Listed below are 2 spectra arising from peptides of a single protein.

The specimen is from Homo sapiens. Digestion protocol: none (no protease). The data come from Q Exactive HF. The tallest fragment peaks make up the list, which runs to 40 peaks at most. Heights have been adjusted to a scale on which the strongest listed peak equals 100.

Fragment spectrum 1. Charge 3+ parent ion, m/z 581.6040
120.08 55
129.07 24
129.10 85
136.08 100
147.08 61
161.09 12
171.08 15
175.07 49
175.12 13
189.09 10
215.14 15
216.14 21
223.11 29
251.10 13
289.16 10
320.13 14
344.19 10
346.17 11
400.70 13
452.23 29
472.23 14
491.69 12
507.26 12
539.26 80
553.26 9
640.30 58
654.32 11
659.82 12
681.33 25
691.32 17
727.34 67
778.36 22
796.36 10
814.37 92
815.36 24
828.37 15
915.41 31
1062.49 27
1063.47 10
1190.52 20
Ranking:
#1 SSYSKQFTSSTSYNR (confidence 99%)
Annotation: 136.08 Y immonium, 814.37 y7, 539.26 y4, 727.34 y6, 147.08 a2, 640.30 y5, 120.08 F immonium, 175.07 b2, 915.41 y8, 223.11 SY-CO internal, 452.23 y3, 1062.49 y9, 681.33 b6, 216.14 SK internal, 1190.52 y10, 828.37 y14++, 171.08 TS-H2O internal, 320.13 b3-H2O, 175.12 y1, 251.10 SY internal, 161.09 TS-CO internal, 507.26 YSKQ internal, 659.82 y11++, 289.16 y2, 189.09 TS internal, 796.36 y7-H2O, 344.19 SKQ internal, 553.26 b5

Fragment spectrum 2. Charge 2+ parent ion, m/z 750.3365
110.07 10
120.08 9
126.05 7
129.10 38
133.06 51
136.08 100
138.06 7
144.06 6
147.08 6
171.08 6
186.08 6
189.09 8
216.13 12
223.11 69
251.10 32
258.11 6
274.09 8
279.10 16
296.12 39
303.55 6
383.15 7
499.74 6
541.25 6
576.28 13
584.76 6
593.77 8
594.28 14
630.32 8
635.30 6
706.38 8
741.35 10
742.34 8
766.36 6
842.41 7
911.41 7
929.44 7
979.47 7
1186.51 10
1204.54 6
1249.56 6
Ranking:
#1 SYSKQFTSSTSYN (confidence 99%)
Annotation: 136.08 Y immonium, 223.11 a2, 133.06 y1, 296.12 y2, 251.10 b2, 279.10 y2-NH3, 594.28 b5, 576.28 b5-H2O, 216.13 SK internal, 1186.51 b11-H2O, 741.35 b6, 120.08 F immonium, 189.09 TS internal, 593.77 b11-H2O++, 929.44 b8, 842.41 b7, 911.41 b8-H2O, 383.15 y3, 171.08 TS-H2O internal, 1249.56 y11, 499.74 b9-H2O++, 1204.54 b11

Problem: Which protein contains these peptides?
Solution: Fibrinogen alpha chain (FGA, P02671).

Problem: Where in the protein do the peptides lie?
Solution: SSYSKQFTSSTSYNR (577-591), SYSKQFTSSTSYN (578-590).

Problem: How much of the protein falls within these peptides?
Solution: Sequence coverage is 2% (15 of 866 residues).